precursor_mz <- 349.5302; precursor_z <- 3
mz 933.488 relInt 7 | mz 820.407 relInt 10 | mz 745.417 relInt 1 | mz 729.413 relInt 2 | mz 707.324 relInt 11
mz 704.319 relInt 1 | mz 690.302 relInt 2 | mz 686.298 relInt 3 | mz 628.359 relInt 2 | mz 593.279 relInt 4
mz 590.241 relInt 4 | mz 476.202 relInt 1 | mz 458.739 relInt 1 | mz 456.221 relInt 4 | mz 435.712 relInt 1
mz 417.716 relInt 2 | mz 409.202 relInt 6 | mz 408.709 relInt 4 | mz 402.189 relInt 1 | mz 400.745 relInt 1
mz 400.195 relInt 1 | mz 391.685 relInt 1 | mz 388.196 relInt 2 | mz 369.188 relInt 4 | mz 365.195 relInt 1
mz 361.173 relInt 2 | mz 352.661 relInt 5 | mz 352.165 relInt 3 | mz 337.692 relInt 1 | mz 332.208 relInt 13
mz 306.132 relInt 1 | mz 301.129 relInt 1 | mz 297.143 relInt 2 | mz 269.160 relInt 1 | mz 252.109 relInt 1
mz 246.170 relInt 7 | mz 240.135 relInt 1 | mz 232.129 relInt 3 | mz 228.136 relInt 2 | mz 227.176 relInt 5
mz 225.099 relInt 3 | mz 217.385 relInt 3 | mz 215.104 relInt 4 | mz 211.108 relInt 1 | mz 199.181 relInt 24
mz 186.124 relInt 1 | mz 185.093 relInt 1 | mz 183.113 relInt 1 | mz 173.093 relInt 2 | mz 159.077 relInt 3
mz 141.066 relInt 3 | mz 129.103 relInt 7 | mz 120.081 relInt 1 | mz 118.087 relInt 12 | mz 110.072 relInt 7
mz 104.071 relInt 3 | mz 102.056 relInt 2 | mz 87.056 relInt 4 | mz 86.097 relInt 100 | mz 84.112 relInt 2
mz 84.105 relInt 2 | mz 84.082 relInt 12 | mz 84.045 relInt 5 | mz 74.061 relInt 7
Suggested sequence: LLLNHSHNV (almost certain, 99%)
Elemental formula: C46H75N15O13 | Matched intensity: 64% | Cleavages seen: 8 of 8 | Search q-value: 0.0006 | Protein's organism: Homo sapiens | Precursor neutral mass: 1045.569 Da | Order not fixed by the main ion series: none
Peak identities:
mz 933.488 relInt 7 assignment y8 | mz 820.407 relInt 10 assignment y7 | mz 745.417 relInt 1 assignment unassigned | mz 729.413 relInt 2 assignment unassigned | mz 707.324 relInt 11 assignment y6
mz 704.319 relInt 1 assignment unassigned | mz 690.302 relInt 2 assignment y6-NH3 | mz 686.298 relInt 3 assignment unassigned | mz 628.359 relInt 2 assignment unassigned | mz 593.279 relInt 4 assignment y5
mz 590.241 relInt 4 assignment unassigned | mz 476.202 relInt 1 assignment int(NHSH) | mz 458.739 relInt 1 assignment y8-NH3 2+ | mz 456.221 relInt 4 assignment y4 | mz 435.712 relInt 1 assignment unassigned
mz 417.716 relInt 2 assignment unassigned | mz 409.202 relInt 6 assignment unassigned | mz 408.709 relInt 4 assignment unassigned | mz 402.189 relInt 1 assignment y7-NH3 2+ | mz 400.745 relInt 1 assignment unassigned
mz 400.195 relInt 1 assignment unassigned | mz 391.685 relInt 1 assignment unassigned | mz 388.196 relInt 2 assignment unassigned | mz 369.188 relInt 4 assignment y3 | mz 365.195 relInt 1 assignment int(LNH)
mz 361.173 relInt 2 assignment unassigned | mz 352.661 relInt 5 assignment unassigned | mz 352.165 relInt 3 assignment y3-NH3 | mz 337.692 relInt 1 assignment unassigned | mz 332.208 relInt 13 assignment unassigned
mz 306.132 relInt 1 assignment unassigned | mz 301.129 relInt 1 assignment unassigned | mz 297.143 relInt 2 assignment y5 2+ | mz 269.160 relInt 1 assignment unassigned | mz 252.109 relInt 1 assignment int(NH)
mz 246.170 relInt 7 assignment unassigned | mz 240.135 relInt 1 assignment unassigned | mz 232.129 relInt 3 assignment y2 | mz 228.136 relInt 2 assignment int(LN) | mz 227.176 relInt 5 assignment b2
mz 225.099 relInt 3 assignment int(HS) | mz 217.385 relInt 3 assignment unassigned | mz 215.104 relInt 4 assignment y2-NH3 | mz 211.108 relInt 1 assignment unassigned | mz 199.181 relInt 24 assignment a2
mz 186.124 relInt 1 assignment unassigned | mz 185.093 relInt 1 assignment unassigned | mz 183.113 relInt 1 assignment unassigned | mz 173.093 relInt 2 assignment unassigned | mz 159.077 relInt 3 assignment unassigned
mz 141.066 relInt 3 assignment unassigned | mz 129.103 relInt 7 assignment unassigned | mz 120.081 relInt 1 assignment unassigned | mz 118.087 relInt 12 assignment y1 | mz 110.072 relInt 7 assignment imm H
mz 104.071 relInt 3 assignment unassigned | mz 102.056 relInt 2 assignment unassigned | mz 87.056 relInt 4 assignment imm N | mz 86.097 relInt 100 assignment imm L/I | mz 84.112 relInt 2 assignment unassigned
mz 84.105 relInt 2 assignment unassigned | mz 84.082 relInt 12 assignment unassigned | mz 84.045 relInt 5 assignment unassigned | mz 74.061 relInt 7 assignment unassigned

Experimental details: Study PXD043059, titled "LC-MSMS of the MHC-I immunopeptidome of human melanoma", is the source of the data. The specimen is from Homo sapiens. The spectra come from peptides that were not subjected to protease digestion. The spectra were recorded on orbitrap.